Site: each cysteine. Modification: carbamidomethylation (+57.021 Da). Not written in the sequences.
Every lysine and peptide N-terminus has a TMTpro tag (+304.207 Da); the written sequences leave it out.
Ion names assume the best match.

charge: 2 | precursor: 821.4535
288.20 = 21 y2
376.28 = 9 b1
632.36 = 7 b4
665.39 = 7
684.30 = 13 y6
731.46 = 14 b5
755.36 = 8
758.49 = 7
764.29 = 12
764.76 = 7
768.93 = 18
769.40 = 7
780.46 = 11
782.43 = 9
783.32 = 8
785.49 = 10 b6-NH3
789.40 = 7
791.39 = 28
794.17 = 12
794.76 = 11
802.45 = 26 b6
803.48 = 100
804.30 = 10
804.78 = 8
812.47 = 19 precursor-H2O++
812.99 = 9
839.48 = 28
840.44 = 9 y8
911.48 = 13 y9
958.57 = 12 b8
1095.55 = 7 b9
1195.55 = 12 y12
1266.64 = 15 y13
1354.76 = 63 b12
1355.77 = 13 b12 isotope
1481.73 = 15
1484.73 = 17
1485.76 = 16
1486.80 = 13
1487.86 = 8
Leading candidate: AAGQVAGVHSGDLR (very high, 99%)
Modifications: only the fixed ones | Theoretical neutral mass: 1640.8919 Da | Error: +0.3 ppm | Matched intensity: 41% | Precursor neutral mass: 1640.892 Da | Order taken from the database: G3-Q4, G7-V8, S10-D12, L13-R14

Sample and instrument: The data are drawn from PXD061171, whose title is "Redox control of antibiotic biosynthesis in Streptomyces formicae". Sample from Streptomyces formicae. Sample conditions: material: whole-cell biomass; medium: SFM agar; time: 5 days growth. The peptides result from digestion with trypsin. Spectra were acquired by CID fragmentation; the instrument was Orbitrap Eclipse. Fragment tolerance: 0.5 m/z.